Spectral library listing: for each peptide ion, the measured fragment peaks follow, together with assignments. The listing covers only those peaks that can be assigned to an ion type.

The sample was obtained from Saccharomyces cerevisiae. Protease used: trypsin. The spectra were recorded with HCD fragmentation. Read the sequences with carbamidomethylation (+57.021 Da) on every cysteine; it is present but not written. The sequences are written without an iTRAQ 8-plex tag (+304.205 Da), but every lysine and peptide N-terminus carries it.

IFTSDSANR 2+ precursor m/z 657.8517
  157.108 (24) <y1-H2O>
  158.092 (92) <y1-NH3>
  175.119 (385) <y1>
  256.093 (39) <internal DSA-H2O>
  272.087 (44) <internal SDS-H2O>
  272.135 (217) <y2-NH3>
  273.119 (19) <y5-NH3 2+>
  274.103 (18) <internal DSA>
  286.103 (26) <internal TSD-H2O>
  289.162 (47) <y2>
  290.098 (43) <internal SDS>
  304.114 (26) <internal TSD>
  305.214 (134) <whole tag>
  343.171 (42) <y3-NH3>
  360.199 (68) <y3>
  390.303 (146) <a1>
  418.298 (232) <b1>
  429.220 (58) <y4-H2O>
  430.204 (96) <y4-NH3>
  447.230 (999) <y4>
  451.182 (53) <internal FTSD>
  544.246 (20) <y5-H2O>
  545.231 (46) <y5-NH3>
  562.257 (50) <y5>
  565.366 (107) <b2>
  648.403 (38) <b3-H2O>
  649.289 (46) <y6>
  666.413 (60) <b3>
  750.337 (56) <y7>
  753.446 (21) <b4>
  868.471 (79) <b5>
  879.392 (17) <y8-H2O>
  880.376 (19) <y8-NH3>
  897.405 (110) <y8>
  937.492 (31) <b6-H2O>
  955.503 (40) <b6>
Match confidence: 99%

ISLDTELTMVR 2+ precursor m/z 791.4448
  158.092 (78) <y1-NH3>
  175.119 (500) <y1>
  257.161 (166) <y2-NH3>
  274.188 (85) <y2>
  305.215 (240) <whole tag>
  316.150 (50) <internal SLD>
  328.113 (49) <internal DTE-H2O>
  344.182 (64) <internal TEL>
  346.124 (46) <internal DTE>
  388.201 (87) <y3-NH3>
  390.304 (185) <a1>
  405.228 (100) <y3>
  417.198 (59) <internal SLDT>
  418.299 (261) <b1>
  445.228 (56) <internal TELT>
  459.208 (47) <internal LDTE>
  489.249 (45) <y4-NH3>
  505.330 (91) <b2>
  506.274 (46) <y4>
  602.333 (43) <y5-NH3>
  619.360 (367) <y5>
  733.441 (133) <b4>
  748.402 (45) <y6>
  816.480 (50) <b5-H2O>
  834.488 (93) <b5>
  849.450 (999) <y7>
  947.448 (52) <y8-NH3>
  963.532 (219) <b6>
  964.475 (101) <y8>
  1076.618 (54) <b7>
  1077.561 (45) <y9>
  1159.657 (45) <b8-H2O>
  1164.595 (196) <y10>
Match confidence: 99%

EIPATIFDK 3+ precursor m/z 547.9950
  141.102 (34) <internal PA-CO>
  169.097 (53) <internal PA>
  173.092 (11) <internal AT>
  187.144 (89) <internal TI-CO>
  215.139 (13) <internal TI>
  252.134 (198) <internal PAT-H2O>
  270.145 (38) <internal PAT>
  305.214 (109) <whole tag>
  406.262 (131) <a1>
  434.257 (999) <b1>
  451.320 (301) <y1>
  519.346 (184) <a2>
  529.330 (20) <b2-H2O>
  566.346 (298) <y2>
  644.394 (50) <b3>
  687.436 (76) <a4>
  713.415 (179) <y3>
  715.431 (235) <b4>
  788.484 (28) <a5>
  798.468 (181) <b5-H2O>
  816.478 (105) <b5>
  826.499 (12) <y4>
Match confidence: 99%

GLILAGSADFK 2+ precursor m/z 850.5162
  227.175 (33) <internal LI>
  305.214 (298) <whole tag>
  331.124 (29) <internal GSAD>
  334.241 (41) <a1>
  362.235 (553) <b1>
  447.325 (359) <a2>
  451.320 (310) <y1>
  475.319 (999) <b2>
  560.409 (230) <a3>
  588.404 (762) <b3>
  598.388 (358) <y2>
  673.492 (46) <a4>
  701.488 (416) <b4>
  713.414 (83) <y3>
  772.525 (216) <b5>
  784.451 (67) <y4>
  829.544 (81) <b6>
  871.485 (77) <y5>
  888.580 (52) <a7>
  898.568 (49) <b7-H2O>
  916.579 (60) <b7>
  928.505 (189) <y6>
  999.542 (147) <y7>
  1102.641 (153) <b9>
  1112.625 (89) <y8>
  1225.705 (45) <y9>
Match confidence: 99%

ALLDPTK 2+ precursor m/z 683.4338
  305.214 (368) <whole tag>
  348.256 (276) <a1>
  376.251 (843) <b1>
  451.320 (372) <y1>
  461.341 (98) <a2>
  489.336 (544) <b2>
  534.358 (24) <y2-H2O>
  552.368 (111) <y2>
  574.425 (71) <a3>
  602.420 (205) <b3>
  631.411 (52) <y3-H2O>
  649.421 (999) <y3>
  717.447 (632) <b4>
  764.448 (123) <y4>
  877.533 (34) <y5>
  990.614 (32) <y6>
Match confidence: 99%